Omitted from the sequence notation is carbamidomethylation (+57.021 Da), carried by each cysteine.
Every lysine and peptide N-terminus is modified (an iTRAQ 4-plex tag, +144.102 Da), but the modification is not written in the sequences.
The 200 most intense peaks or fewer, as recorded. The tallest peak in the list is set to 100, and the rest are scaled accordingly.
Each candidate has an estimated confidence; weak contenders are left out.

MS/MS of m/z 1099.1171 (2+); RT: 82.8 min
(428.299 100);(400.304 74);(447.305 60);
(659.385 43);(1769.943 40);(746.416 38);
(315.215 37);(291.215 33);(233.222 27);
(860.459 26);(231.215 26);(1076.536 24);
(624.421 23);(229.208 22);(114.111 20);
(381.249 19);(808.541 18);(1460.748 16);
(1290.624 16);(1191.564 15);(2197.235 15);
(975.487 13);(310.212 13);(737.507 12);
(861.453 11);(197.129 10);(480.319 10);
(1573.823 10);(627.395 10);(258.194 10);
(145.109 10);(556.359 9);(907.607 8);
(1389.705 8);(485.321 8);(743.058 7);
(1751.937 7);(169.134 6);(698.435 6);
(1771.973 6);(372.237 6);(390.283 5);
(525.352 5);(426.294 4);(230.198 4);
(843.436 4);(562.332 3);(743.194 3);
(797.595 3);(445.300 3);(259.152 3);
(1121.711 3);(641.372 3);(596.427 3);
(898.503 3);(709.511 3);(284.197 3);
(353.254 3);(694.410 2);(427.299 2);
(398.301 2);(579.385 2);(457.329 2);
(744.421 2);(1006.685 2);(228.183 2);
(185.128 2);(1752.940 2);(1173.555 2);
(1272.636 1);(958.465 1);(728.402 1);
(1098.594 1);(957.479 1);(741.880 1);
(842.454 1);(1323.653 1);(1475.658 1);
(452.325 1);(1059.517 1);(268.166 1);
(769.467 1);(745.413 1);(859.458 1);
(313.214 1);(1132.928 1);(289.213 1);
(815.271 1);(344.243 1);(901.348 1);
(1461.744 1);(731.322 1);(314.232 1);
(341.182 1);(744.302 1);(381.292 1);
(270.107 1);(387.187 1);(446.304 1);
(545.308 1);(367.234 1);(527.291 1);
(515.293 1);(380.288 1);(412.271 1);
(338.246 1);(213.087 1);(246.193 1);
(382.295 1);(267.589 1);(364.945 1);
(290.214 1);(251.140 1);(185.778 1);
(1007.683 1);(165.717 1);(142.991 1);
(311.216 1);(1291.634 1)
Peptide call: LGIPVIAVVDTN(deam)NSPDGVK (fairly high)
PTMs: deamidation on N12 | Formula: C92[13C]6H165N23[15N]2O31 | Calculated mass: 2196.2245 Da | Precursor mass error: -2.2 ppm | Backbone bonds with an ion: 18 of 18 | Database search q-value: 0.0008 | Protein: Small ribosomal subunit protein uS2 (rpsB, Q5F5F3) | Residues whose order the peaks leave open: none
Matched peaks:
291.215,y1
390.283,y2
447.305,y3
562.332,y4
659.385,y5
746.416,y6
860.459,y7
975.487,y8
1076.536,y9
1191.564,y10
1290.624,y11
1389.705,y12
1460.748,y13
1573.823,y14
1769.943,y16
258.194,b1
315.215,b2
428.299,b3
525.352,b4
624.421,b5
737.507,b6
808.541,b7
907.607,b8
1006.685,b9
1121.711,b10
545.308,y4-17
641.372,y5-18
728.402,y6-18
842.454,y7-18
843.436,y7-17
957.479,y8-18
958.465,y8-17
1059.517,y9-17
1173.555,y10-18
1751.937,y16-18
230.198,a1
400.304,a3
596.427,a5
709.511,a6
2197.235,prec
169.134,internal PV-28
185.128,internal IA
197.129,internal PV
213.087,internal PD
268.166,internal GIP
270.107,internal PDG
284.197,internal VIA
310.212,internal IPV
367.234,internal GIPV
381.249,internal PVIA
480.319,internal PVIAV
579.385,internal PVIAVV
145.109,cleaved tag
114.111,tag reporter
311.216,internal IPV M+1
1007.683,b9 M+1
1291.634,y11 M+1
1461.744,y13 M+1
1752.940,y16-18 M+1

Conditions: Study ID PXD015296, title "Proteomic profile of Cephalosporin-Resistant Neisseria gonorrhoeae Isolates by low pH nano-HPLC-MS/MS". Derived from Neisseria gonorrhoeae. Recorded for this sample: material: cells; medium: GC agar; time: 20 h growth; extract: whole-cell lysate, tryptic peptides; itraq channels: reference strain ATCC 49226 (114) and three cephalosporin-resistant clinical isolates (115, 116, 117). The digest was prepared with trypsin. Recorded on Q Exactive.